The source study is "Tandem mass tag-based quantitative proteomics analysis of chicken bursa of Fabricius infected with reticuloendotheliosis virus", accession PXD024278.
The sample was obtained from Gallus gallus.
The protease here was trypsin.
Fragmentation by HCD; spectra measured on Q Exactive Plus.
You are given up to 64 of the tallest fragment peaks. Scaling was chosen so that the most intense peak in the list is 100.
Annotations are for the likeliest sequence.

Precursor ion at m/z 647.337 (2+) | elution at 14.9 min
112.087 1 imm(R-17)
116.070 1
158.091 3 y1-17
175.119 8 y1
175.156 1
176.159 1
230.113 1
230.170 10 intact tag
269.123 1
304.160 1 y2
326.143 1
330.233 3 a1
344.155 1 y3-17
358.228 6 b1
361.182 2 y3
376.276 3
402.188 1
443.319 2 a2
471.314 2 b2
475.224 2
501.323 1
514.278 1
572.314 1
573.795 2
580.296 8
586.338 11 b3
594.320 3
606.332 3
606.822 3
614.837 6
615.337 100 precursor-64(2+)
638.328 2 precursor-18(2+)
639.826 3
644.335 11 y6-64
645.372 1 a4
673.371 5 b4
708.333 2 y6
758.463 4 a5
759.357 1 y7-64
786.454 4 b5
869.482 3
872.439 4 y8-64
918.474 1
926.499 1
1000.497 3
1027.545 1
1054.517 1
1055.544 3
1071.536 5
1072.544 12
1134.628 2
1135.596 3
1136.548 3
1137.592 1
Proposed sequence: (+229.16)-QLDSLM(+15.99)GER, probability 99%
Chemical formula: C50[13C]4H93N14[15N]O19S | Calculated monoisotopic mass: 1292.6597 Da | Backbone bonds with an ion: 8 of 8 | Protein: Type II alpha-keratin IIA (KRT5, Q6PVZ5) | Measured neutral mass: 1292.659 Da | Order taken from the database: none